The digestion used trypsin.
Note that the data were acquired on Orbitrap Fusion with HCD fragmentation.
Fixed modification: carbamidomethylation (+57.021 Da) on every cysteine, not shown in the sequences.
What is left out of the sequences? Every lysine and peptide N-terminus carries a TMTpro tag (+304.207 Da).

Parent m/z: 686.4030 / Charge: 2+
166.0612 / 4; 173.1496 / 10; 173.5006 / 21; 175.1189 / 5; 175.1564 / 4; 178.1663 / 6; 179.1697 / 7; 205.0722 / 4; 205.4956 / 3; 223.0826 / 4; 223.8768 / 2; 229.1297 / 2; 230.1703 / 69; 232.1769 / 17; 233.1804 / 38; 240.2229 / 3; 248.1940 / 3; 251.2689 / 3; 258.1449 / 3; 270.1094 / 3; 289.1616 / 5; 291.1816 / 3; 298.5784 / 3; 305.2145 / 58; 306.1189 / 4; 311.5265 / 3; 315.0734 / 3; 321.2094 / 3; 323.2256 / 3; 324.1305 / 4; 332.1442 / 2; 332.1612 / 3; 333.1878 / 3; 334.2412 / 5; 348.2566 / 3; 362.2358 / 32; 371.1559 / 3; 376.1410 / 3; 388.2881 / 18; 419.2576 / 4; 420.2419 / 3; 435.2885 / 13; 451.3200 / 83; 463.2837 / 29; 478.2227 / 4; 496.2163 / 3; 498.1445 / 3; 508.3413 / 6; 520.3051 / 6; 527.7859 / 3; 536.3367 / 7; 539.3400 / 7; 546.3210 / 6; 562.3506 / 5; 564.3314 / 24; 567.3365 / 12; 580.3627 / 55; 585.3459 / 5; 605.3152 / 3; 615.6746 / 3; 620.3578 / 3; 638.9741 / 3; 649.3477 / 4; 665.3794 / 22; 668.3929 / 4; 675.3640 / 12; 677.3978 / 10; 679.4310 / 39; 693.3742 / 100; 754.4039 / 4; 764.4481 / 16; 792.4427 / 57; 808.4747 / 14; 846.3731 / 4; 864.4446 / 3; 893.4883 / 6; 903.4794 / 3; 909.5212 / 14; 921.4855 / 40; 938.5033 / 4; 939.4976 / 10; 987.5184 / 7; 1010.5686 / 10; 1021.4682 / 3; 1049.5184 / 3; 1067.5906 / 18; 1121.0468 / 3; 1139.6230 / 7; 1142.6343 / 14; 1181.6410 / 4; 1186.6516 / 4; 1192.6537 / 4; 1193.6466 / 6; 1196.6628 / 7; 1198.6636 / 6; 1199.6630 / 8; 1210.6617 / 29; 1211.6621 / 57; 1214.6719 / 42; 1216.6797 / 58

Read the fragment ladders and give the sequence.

Taking the precursor at m/z 686.4030 with its charge of 2+, we get a neutral mass of 1370.791 Da.

From a start of water plus a proton (19.018), the y ions read from the C-terminal end:
y1 451.3200: +432.3022 = K(+304.21)
y2 580.3627: +129.0427 = E
y3 679.4310: +99.0683 = V
y4 808.4747: +129.0437 = E
y5 909.5212: +101.0465 = T
y6 1010.5686: +101.0474 = T
Gap from the last y ion to MH+: 361.23 = G with the terminal +304.21

We read the b series from the N-terminus, starting from a proton (1.007):
b1 362.2358: +361.2285 = G with the terminal +304.21
b2 463.2837: +101.0479 = T
b3 564.3314: +101.0477 = T
b4 693.3742: +129.0428 = E
b5 792.4427: +99.0685 = V
b6 921.4855: +129.0428 = E
The last b ion falls 432.30 short of MH+ minus water, which corresponds to K(+304.21)

Spectrum assigned to GTTEVEK (calc. 1370.790 Da).

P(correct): 99%
Peak assignments: 693.3742 b4, 451.3200 y1, 305.2145 cleaved tag, 792.4427 b5, 580.3627 y2, 921.4855 b6, 679.4310 y3, 362.2358 b1, 463.2837 b2, 564.3314 b3, 665.3794 a4, 764.4481 a5, 808.4747 y4, 909.5212 y5, 435.2885 a2, 675.3640 b4-18, 1010.5686 y6, 677.3978 prec-18^2+, 536.3367 a3, 893.4883 a6, 546.3210 b3-18, 562.3506 y2-18, 334.2412 a1, 903.4794 b6-18, 332.1442 TTE internal